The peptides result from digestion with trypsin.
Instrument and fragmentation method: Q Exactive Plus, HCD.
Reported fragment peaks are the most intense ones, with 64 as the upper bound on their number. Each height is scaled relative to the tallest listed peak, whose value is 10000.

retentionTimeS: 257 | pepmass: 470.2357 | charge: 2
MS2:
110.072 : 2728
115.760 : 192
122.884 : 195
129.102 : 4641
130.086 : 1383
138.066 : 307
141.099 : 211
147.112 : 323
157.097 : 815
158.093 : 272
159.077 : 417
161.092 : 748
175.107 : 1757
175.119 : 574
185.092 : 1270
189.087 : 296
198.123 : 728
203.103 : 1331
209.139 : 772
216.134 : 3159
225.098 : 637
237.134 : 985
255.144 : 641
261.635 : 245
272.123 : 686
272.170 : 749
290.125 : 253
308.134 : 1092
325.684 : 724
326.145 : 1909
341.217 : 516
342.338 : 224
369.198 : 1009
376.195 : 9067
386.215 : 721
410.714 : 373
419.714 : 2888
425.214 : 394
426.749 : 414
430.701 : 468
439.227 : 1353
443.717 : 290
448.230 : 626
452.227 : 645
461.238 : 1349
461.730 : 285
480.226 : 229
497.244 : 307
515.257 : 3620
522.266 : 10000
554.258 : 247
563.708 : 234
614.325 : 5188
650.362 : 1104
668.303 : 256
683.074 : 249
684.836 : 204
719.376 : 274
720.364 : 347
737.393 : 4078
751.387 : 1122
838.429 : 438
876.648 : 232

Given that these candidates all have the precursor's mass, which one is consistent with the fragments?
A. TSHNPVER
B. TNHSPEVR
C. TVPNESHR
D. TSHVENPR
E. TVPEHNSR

The answer is D, TSHVENPR. Matched fragment ions of the b and y series: 8 for A, 3 for B, 3 for C, 14 for D and 4 for E.

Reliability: 99%
Peak identities: 175.119 [y1], 272.170 [y2], 386.215 [y3], 515.257 [y4], 614.325 [y5], 751.387 [y6], 376.195 [y6²⁺], 838.429 [y7], 419.714 [y7²⁺], 189.087 [b2], 326.145 [b3], 425.214 [b4], 554.258 [b5], 668.303 [b6], 158.093 [y1-NH3], 255.144 [y2-NH3], 497.244 [y4-H2O], 308.134 [b3-H2O], 161.092 [a2], 461.238 [p-H2O²⁺], 209.139 [int. HV-CO], 225.098 [int. SH], 237.134 [int. HV], 110.072 [H immonium]